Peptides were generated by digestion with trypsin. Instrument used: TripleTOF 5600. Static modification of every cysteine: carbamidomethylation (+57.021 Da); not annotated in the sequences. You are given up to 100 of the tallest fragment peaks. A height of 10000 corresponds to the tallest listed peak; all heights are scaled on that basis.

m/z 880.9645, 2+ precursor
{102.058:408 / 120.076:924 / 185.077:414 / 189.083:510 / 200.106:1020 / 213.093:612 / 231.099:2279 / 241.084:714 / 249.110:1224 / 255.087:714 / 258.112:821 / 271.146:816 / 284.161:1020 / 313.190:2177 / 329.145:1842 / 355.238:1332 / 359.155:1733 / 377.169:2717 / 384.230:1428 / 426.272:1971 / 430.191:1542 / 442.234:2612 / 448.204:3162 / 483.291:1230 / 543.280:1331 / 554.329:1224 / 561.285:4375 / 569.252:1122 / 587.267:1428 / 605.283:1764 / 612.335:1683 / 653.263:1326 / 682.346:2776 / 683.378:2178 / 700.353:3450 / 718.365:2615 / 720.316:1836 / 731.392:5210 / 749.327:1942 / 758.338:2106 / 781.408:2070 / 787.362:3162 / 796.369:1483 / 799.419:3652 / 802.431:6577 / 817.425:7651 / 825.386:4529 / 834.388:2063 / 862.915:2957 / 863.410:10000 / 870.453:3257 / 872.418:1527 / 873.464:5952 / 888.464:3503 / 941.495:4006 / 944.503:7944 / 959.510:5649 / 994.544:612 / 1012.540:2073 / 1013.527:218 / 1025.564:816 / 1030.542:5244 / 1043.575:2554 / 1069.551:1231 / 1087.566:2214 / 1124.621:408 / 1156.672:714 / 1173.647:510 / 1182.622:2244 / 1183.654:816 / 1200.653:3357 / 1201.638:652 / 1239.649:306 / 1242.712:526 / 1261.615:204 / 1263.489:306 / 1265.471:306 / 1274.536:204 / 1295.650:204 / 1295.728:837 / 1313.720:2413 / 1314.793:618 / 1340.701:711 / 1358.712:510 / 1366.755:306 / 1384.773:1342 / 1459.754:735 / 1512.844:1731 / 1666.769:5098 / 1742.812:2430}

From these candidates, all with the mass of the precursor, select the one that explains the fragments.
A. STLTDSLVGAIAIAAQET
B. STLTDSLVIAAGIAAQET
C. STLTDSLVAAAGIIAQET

Best fit: C
Ion types: b and y; matched: 15 for A, 15 for B and 23 for C.

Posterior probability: 99%
Matched peaks: 231.099 = y2-H2O, 249.110 = y2, 284.161 = b3-H2O, 313.190 = internal IAQ, 329.145 = internal AQE, 359.155 = y3-H2O, 377.169 = y3, 426.272 = internal IIAQ, 430.191 = y4-H2O, 448.204 = y4, 543.280 = y5-H2O, 561.285 = y5, 587.267 = b6-H2O, 605.283 = b6, 700.353 = b7-H2O, 718.365 = b7, 731.392 = y7, 799.419 = b8-H2O, 802.431 = y8, 817.425 = b8, 870.453 = b9-H2O, 873.464 = y9, 888.464 = b9, 941.495 = b10-H2O, 944.503 = y10, 959.510 = b10, 1012.540 = b11-H2O, 1025.564 = y11-H2O, 1030.542 = b11, 1043.575 = y11, 1069.551 = b12-H2O, 1087.566 = b12, 1156.672 = y12, 1182.622 = b13-H2O, 1200.653 = b13, 1295.728 = b14-H2O, 1313.720 = b14, 1340.701 = y14-H2O, 1358.712 = y14, 1366.755 = b15-H2O, 1384.773 = b15, 1459.754 = y15, 1512.844 = b16